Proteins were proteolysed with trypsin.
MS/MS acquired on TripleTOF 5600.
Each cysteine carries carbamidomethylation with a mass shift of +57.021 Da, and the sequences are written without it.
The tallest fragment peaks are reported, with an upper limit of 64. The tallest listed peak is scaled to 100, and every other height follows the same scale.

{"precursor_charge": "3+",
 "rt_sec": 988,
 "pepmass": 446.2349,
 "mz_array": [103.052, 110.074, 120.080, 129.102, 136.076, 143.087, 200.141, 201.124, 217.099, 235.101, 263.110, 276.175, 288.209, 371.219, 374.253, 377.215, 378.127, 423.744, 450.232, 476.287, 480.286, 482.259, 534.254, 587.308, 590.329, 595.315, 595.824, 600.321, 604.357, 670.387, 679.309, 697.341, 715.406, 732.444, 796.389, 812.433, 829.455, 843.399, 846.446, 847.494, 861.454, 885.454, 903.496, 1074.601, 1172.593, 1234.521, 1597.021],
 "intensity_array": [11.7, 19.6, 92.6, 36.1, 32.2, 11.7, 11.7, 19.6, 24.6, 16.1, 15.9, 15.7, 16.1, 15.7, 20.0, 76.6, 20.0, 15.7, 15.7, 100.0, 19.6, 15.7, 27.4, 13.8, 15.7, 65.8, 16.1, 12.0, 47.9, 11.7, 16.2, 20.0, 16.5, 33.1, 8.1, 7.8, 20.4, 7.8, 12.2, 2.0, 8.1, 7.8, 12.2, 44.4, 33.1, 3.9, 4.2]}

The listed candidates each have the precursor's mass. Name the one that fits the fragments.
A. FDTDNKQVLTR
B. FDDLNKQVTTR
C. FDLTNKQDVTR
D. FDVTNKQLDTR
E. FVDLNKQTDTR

Answer: B

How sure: 0.99
Peak assignments: 120.080 [immonium F], 201.124 [int(VT)], 377.215 [y3], 378.127 [b3], 423.744 [y7(2+)], 476.287 [y4], 480.286 [y8(2+)], 587.308 [y5-NH3], 595.315 [y10(2+)], 715.406 [y6-NH3], 732.444 [y6], 829.455 [y7-NH3], 843.399 [b7-H2O], 1074.601 [y9], 1172.593 [y10-NH3]